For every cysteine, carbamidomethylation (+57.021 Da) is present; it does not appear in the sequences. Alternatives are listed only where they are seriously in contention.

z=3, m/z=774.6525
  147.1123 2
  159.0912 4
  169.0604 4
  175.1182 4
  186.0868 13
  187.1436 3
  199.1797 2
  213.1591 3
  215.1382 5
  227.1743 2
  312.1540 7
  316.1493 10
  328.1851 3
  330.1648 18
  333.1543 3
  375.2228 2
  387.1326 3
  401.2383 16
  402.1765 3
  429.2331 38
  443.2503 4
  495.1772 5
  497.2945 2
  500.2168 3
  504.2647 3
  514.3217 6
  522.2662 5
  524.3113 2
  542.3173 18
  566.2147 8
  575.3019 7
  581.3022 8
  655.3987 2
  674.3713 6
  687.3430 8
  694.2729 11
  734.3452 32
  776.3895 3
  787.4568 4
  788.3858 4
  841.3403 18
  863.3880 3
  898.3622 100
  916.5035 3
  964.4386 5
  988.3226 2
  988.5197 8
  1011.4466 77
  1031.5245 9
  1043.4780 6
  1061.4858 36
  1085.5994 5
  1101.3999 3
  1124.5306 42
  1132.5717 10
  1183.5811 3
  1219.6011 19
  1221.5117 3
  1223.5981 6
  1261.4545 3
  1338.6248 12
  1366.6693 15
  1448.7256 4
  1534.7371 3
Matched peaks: {"y1": 175.12, "y4": 522.27, "y6": 734.35, "y7": 863.39, "y8": 964.44, "y9": 1061.49, "y10": 1221.51, "b11": 1261.45, "y9-H2O": 1043.48, "b2-H2O": 169.06, "imm W": 159.09}
Leading candidate: GEGWGDPCELCPTEPDEAFR - 90%
Formula: C98H140N26O36S2; Mass error: -0.4 ppm; Bond coverage: 7 of 19; Protein: Fibrillin-1 (FBN1, P35555); Location: 2089-2108; Measured neutral mass: 2320.936 Da; Order not shown by the fragments: G1-L10, P15-D16, E17-F19

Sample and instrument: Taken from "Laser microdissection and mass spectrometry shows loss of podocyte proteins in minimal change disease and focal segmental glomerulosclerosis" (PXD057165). Sample organism: Homo sapiens. Sample details: material: kidney glomeruli (laser-microdissected, FFPE biopsy); clinical group: membranous nephropathy. Enzymatic digestion was performed using trypsin. Data were collected on Q Exactive.